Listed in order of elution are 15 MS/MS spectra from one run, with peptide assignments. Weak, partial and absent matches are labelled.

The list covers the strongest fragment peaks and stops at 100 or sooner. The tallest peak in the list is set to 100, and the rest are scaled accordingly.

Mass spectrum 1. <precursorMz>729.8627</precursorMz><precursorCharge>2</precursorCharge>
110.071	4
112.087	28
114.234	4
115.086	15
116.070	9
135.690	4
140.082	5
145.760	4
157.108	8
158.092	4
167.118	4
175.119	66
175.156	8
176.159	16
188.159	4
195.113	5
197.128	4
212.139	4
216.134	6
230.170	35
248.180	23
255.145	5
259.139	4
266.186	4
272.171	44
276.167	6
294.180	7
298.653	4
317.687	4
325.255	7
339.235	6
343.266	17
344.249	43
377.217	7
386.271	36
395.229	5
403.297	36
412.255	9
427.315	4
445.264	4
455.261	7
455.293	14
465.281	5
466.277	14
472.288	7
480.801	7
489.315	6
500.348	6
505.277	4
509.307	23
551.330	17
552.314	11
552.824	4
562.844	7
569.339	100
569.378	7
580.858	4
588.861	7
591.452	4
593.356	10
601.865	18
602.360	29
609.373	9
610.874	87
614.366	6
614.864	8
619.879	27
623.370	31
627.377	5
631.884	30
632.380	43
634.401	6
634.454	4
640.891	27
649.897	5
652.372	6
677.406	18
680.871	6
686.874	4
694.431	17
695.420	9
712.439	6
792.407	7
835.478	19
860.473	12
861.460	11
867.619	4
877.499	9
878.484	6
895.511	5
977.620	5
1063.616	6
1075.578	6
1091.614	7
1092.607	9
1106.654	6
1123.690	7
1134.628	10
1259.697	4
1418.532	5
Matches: no confident match

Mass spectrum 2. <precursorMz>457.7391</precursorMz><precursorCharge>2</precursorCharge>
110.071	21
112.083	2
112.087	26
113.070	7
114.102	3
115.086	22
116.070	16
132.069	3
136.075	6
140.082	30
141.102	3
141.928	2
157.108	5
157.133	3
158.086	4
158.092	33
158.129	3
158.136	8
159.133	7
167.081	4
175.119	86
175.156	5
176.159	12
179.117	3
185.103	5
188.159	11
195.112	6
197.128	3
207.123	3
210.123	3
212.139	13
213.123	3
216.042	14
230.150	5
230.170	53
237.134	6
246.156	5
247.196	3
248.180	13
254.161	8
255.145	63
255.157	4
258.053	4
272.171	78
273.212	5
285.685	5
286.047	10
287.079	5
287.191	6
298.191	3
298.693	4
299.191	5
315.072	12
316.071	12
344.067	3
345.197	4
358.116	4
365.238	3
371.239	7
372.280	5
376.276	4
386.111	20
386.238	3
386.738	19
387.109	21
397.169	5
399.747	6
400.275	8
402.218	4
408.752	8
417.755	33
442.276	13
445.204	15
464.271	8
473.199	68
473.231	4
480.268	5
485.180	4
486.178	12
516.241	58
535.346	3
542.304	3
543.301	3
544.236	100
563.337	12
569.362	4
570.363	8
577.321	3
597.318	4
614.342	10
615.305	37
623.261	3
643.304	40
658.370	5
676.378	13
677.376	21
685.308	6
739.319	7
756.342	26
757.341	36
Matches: no peptide assigned

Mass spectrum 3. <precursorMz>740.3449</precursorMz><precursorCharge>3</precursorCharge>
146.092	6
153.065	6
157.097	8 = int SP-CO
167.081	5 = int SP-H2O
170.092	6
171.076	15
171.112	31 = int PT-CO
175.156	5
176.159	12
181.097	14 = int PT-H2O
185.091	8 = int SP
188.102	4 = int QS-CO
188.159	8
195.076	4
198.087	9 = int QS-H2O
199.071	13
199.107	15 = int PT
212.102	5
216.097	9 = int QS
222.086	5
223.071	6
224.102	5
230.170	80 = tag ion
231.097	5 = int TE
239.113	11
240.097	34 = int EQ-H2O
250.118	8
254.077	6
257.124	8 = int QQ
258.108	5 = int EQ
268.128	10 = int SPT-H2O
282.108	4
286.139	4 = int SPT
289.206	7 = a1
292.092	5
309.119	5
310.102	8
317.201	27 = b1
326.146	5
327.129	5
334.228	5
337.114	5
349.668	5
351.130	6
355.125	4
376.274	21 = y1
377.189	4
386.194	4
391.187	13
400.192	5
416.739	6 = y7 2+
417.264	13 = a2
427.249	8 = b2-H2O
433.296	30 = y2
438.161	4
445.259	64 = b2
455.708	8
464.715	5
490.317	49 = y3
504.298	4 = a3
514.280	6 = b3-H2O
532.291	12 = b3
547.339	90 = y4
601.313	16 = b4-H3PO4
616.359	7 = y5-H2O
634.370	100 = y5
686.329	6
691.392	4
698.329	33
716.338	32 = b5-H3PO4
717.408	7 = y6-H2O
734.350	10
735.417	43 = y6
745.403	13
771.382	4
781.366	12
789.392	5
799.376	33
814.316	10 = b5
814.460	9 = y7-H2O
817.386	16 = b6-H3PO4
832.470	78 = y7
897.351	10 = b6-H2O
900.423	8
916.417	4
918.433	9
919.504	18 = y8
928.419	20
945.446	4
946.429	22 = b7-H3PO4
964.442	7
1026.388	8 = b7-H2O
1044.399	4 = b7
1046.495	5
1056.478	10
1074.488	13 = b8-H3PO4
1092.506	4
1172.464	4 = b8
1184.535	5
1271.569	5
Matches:
  (+229.16)-SQSS(+79.97)DTEQQSPTSGGGK(+229.16) (90%)
  (+229.16)-SQSSDT(+79.97)EQQSPTSGGGK(+229.16) (5%)
The site of the modification is ambiguous.
Precursor mass error: -1.2 ppm | Protein: Eukaryotic translation initiation factor 4B (EIF4B, P23588) | Order not fixed by the main ion series: S4-D5, T6-E7

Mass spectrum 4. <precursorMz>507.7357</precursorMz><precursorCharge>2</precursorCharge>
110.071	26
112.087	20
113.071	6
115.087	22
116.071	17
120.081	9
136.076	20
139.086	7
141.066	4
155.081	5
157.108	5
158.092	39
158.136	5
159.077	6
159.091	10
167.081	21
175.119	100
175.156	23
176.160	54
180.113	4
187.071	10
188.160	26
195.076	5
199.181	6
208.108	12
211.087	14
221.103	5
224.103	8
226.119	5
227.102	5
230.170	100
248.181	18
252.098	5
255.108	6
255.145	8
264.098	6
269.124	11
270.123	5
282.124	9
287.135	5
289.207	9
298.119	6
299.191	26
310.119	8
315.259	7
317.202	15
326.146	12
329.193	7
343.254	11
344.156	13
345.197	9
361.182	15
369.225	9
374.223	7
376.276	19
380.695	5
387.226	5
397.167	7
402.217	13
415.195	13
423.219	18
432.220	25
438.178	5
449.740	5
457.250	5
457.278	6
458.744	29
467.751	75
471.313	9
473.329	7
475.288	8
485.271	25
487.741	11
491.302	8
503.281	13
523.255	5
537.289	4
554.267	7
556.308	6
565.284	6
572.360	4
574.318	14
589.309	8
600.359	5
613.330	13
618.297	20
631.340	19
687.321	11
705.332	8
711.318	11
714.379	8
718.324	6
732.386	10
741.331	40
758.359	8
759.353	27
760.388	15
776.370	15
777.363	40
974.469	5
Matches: unassigned

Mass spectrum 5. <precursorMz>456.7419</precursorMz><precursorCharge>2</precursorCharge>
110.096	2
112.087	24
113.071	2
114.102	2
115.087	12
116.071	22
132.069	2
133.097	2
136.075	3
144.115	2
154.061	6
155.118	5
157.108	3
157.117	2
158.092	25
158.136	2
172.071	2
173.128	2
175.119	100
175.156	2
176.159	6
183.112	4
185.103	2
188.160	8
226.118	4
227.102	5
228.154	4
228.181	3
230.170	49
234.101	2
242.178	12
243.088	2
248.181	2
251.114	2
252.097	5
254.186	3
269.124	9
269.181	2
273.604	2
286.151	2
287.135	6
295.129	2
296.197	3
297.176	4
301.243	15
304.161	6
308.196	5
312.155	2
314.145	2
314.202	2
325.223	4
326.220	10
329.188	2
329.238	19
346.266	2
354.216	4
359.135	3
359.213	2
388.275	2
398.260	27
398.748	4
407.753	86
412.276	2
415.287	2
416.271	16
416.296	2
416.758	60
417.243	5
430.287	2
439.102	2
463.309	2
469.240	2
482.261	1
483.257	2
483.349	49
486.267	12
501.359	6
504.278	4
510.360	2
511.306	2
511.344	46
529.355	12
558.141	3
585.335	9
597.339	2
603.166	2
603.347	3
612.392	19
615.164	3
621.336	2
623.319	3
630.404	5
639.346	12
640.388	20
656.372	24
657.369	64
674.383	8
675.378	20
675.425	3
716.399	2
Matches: no peptide assigned

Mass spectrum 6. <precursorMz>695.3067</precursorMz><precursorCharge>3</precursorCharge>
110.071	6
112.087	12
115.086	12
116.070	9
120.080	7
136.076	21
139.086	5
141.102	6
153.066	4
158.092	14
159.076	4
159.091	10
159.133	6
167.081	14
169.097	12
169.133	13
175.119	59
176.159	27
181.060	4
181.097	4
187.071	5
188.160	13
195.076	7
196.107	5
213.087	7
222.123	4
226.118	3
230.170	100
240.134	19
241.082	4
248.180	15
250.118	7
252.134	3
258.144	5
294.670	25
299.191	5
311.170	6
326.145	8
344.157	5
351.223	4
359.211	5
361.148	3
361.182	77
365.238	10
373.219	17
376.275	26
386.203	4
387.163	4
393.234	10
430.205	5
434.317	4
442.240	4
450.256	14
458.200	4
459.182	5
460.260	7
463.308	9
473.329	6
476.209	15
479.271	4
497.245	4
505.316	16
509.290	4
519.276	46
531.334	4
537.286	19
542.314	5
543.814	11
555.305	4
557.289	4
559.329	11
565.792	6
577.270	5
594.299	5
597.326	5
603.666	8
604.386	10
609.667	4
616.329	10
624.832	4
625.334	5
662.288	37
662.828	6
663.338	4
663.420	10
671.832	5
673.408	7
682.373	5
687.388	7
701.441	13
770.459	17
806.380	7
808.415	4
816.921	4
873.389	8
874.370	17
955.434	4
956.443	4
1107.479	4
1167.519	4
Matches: unknown

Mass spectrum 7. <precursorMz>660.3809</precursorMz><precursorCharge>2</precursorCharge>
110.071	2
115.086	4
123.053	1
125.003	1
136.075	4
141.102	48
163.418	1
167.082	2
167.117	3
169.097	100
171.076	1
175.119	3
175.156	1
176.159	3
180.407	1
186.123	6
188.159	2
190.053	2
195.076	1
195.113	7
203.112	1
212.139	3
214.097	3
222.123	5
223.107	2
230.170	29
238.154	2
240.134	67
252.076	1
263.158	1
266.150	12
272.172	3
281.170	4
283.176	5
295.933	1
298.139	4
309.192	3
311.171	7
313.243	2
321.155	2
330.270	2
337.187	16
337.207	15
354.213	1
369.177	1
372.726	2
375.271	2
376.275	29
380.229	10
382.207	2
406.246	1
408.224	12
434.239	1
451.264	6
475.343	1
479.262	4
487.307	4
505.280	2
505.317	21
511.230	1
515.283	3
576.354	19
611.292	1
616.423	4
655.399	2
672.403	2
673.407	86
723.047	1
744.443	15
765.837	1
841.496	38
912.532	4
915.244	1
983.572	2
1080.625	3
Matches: no peptide assigned

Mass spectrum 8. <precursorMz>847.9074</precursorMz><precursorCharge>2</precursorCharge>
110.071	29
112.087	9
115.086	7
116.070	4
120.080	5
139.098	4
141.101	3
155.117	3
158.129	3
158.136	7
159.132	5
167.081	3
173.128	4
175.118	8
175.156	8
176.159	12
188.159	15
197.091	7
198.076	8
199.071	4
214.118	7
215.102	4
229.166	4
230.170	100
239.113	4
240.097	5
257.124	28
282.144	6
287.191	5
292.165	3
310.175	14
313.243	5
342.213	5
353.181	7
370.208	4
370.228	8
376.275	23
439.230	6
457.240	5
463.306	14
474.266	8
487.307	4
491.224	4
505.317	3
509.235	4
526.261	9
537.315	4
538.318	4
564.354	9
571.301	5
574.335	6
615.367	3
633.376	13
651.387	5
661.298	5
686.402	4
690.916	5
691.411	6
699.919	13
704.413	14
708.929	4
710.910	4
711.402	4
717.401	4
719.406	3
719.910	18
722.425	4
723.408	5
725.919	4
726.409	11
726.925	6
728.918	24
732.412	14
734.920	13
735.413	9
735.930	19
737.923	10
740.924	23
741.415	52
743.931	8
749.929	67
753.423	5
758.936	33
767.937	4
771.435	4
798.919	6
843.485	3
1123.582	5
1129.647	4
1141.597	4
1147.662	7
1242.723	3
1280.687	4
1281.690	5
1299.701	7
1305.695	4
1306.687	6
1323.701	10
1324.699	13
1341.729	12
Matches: no confident match

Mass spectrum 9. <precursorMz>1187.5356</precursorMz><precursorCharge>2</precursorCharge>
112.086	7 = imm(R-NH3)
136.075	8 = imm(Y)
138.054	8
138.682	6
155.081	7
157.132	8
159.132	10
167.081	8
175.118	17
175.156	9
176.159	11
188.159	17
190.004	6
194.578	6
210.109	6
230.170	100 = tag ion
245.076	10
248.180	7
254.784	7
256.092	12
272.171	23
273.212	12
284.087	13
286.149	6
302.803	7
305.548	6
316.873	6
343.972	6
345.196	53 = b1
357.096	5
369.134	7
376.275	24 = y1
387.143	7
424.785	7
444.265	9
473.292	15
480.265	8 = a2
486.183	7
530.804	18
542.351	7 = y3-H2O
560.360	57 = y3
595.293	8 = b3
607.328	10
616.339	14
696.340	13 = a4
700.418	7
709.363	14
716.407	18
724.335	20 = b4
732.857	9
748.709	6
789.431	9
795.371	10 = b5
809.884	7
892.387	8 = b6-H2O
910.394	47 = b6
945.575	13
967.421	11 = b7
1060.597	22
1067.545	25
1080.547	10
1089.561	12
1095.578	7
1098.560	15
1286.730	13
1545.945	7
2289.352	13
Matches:
  (+229.16)-DYSEADGLS(+79.97)ERTT(+79.97)PSK(+229.16) (60%)
  (+229.16)-DYSEADGLSERT(+79.97)T(+79.97)PSK(+229.16) (25%)
  (+229.16)-DYSEADGLS(+79.97)ERT(+79.97)TPSK(+229.16) (10%)
The site of the modification is ambiguous.
Protein: Band 4.1-like protein 1 (EPB41L1, Q9H4G0)

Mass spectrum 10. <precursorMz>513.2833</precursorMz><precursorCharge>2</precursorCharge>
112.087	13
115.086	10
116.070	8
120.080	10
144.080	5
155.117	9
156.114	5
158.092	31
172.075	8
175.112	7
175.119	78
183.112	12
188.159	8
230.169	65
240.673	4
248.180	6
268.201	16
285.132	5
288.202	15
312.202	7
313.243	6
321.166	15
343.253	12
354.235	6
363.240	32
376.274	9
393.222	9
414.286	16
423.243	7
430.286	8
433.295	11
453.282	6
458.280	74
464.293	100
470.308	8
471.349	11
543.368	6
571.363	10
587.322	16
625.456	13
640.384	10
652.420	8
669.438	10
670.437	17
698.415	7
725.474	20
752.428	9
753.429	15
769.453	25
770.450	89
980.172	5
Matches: no confident match

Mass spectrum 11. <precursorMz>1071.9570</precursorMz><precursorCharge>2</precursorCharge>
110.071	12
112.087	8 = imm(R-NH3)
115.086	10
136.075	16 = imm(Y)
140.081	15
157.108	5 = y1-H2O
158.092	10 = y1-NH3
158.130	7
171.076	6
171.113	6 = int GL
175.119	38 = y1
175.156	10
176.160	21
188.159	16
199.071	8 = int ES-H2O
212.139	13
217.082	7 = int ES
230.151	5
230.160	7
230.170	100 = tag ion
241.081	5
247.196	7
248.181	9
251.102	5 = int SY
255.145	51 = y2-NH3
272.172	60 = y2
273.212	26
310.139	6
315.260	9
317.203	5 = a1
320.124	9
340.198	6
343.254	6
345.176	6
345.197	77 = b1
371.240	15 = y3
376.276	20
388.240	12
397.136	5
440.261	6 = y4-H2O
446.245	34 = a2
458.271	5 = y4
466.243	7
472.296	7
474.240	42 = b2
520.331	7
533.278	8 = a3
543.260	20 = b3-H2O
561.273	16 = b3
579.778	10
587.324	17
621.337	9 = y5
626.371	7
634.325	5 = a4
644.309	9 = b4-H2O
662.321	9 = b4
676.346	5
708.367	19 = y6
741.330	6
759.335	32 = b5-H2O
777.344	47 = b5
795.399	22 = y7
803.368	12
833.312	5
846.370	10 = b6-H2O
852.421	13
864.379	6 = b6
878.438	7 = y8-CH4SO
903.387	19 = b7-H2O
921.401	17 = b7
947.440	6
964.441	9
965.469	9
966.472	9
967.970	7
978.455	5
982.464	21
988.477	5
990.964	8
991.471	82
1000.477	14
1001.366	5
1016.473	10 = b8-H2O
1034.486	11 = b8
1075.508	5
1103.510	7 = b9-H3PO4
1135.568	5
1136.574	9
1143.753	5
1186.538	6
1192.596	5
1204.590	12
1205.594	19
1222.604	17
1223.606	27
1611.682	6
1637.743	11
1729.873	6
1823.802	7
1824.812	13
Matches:
  (+229.16)-DESTDSGLS(+79.97)M(+15.99)SSYSVPR (95%)
Precursor mass error: -1.5 ppm | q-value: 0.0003 | Protein: Transcriptional coactivator YAP1 (YAP1, P46937) | Order not fixed by the main ion series: S9-M10

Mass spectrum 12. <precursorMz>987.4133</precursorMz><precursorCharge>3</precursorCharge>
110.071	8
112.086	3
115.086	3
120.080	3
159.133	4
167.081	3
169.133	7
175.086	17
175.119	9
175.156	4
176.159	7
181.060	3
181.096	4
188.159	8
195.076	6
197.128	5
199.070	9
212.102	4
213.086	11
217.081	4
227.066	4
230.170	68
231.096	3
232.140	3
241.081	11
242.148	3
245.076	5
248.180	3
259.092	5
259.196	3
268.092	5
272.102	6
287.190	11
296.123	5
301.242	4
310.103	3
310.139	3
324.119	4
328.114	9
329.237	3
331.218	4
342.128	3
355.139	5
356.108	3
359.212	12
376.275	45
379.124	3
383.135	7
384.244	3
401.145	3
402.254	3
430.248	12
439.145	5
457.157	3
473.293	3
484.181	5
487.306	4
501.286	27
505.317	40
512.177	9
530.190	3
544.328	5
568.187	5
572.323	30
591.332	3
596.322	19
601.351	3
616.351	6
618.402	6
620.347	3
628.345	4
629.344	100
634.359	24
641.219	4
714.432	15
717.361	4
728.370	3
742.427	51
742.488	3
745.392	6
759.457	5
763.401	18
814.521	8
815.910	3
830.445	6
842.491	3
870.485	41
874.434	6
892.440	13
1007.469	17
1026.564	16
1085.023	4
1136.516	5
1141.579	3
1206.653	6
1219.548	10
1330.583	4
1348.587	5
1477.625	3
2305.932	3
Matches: not identified

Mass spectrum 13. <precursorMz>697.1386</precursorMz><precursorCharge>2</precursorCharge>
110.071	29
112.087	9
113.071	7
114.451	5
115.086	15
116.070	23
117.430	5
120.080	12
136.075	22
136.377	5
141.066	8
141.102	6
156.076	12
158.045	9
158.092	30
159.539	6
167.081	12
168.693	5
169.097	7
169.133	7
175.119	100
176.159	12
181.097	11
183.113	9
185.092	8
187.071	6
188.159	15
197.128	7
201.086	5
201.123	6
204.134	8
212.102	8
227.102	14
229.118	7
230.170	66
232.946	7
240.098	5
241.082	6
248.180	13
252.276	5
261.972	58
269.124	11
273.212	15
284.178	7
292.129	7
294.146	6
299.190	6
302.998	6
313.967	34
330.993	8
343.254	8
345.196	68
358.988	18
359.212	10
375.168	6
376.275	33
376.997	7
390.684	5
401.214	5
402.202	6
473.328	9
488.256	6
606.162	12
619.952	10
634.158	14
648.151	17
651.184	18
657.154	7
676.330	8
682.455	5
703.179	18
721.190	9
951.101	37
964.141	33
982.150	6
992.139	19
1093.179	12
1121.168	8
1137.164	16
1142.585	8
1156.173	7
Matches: unassigned

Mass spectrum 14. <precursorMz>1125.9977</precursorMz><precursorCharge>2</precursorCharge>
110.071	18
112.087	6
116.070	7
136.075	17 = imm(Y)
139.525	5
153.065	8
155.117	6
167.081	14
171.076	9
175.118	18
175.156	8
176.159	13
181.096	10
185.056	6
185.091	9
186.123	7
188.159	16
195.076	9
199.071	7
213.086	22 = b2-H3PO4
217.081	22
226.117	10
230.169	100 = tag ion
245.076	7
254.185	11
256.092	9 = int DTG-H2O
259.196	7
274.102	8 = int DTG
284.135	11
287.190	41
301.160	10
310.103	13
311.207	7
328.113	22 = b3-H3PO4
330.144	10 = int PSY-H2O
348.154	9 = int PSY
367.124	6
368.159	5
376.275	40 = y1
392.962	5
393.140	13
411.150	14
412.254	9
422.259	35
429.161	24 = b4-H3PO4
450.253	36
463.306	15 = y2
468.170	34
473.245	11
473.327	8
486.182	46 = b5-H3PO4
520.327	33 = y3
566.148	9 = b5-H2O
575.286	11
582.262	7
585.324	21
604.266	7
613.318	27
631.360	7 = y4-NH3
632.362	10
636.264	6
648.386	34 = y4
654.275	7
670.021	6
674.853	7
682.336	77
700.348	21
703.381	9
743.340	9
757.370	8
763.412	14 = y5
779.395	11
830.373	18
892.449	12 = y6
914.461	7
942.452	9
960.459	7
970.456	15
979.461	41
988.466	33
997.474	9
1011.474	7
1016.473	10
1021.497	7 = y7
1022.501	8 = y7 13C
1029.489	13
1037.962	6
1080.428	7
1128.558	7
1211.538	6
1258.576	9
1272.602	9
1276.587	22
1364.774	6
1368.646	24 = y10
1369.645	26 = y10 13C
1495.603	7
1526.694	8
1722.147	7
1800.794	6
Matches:
  (+42.01)-S(+79.97)TDTGVSLPSYEEDQGSK(+229.16) (65%)
  (+42.01)-ST(+79.97)DTGVSLPSYEEDQGSK(+229.16) (25%)
  (+42.01)-STDT(+79.97)GVSLPSYEEDQGSK(+229.16) (10%)
The site of the modification is ambiguous.
Protein: HIG1 domain family member 1A, mitochondrial (HIGD1A, Q9Y241)

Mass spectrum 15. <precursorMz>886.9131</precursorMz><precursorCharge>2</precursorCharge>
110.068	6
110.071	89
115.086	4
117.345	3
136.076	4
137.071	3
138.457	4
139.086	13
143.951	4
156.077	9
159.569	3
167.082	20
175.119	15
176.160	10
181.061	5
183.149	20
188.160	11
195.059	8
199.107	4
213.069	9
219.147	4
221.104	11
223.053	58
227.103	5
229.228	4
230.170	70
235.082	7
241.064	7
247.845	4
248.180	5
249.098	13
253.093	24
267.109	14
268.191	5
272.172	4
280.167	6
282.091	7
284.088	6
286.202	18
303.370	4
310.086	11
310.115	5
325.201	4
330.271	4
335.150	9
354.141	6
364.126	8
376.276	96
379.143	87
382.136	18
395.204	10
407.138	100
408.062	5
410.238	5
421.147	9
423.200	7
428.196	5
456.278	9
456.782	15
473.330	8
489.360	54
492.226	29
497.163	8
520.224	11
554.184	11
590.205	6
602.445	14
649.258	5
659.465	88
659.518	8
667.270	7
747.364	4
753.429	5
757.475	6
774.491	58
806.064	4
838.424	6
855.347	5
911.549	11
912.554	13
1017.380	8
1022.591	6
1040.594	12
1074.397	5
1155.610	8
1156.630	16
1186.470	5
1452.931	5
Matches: not identified

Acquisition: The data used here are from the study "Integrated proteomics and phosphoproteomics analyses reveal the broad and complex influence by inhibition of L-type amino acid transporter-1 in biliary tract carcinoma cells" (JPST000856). The sample was prepared from Homo sapiens. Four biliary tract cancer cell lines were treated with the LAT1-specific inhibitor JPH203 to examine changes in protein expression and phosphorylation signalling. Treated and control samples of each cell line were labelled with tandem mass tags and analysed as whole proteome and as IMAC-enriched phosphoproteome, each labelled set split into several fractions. Sample details: strain: KKU-100; material: biliary tract cancer cells; extract: IMAC phosphopeptide enrichment. The proteins underwent trypsin digestion. The instrument used was Q Exactive.